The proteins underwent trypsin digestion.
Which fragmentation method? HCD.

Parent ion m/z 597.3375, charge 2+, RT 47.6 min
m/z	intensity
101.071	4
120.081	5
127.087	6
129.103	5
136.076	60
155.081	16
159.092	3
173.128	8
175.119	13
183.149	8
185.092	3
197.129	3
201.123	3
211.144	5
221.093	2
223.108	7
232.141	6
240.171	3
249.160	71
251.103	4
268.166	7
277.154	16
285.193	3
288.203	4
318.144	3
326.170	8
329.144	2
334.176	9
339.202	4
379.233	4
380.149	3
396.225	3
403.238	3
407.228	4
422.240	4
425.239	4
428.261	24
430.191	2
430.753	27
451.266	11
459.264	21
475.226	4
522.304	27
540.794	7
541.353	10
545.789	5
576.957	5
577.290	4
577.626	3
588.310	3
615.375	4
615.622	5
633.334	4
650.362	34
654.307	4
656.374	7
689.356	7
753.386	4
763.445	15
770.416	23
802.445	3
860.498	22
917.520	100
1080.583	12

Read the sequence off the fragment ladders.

With a charge of 2+, the precursor at m/z 597.3375 amounts to 1192.660 Da as a neutral molecule.

y series, reading in from the C-terminus, initial value water plus a proton (19.018):
y1 175.119: +156.101 = R
y2 288.203: +113.084 = L/I
y3 451.266: +163.063 = Y
y4 522.304: +71.038 = A
y5 650.362: +128.058 = Q
y6 763.445: +113.083 = L/I
y7 860.498: +97.053 = P
y8 917.520: +57.022 = G
y9 1080.583: +163.063 = Y
Step from the last y ion to MH+: 113.08 = L/I

b series | from N-terminus | start H+ (1.007):
b2 277.154: +276.147 = a gap that could be L/I + Y
b3 334.176: +57.022 = G

Spectrum assigned to LYGPLQAYLR (calc. 1192.660 Da). The masses do not tell L from I, so that choice is not read from the ladders.

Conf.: 99%
Identified fragments: 101.071 = immonium Q, 127.087 = GP-CO internal, 136.076 = immonium Y, 155.081 = GP internal, 175.119 = y1+, 183.149 = PL-CO internal, 211.144 = PL internal, 221.093 = YG internal, 249.160 = a2+, 268.166 = GPL internal, 277.154 = b2+, 288.203 = y2+, 318.144 = YGP internal, 334.176 = b3+, 339.202 = PLQ internal, 396.225 = GPLQ internal, 422.240 = y7-NH3++, 430.753 = y7++, 451.266 = y3+, 459.264 = y8++, 522.304 = y4+, 540.794 = y9++, 633.334 = y5-NH3+, 650.362 = y5+, 763.445 = y6+, 860.498 = y7+, 917.520 = y8+, 1080.583 = y9+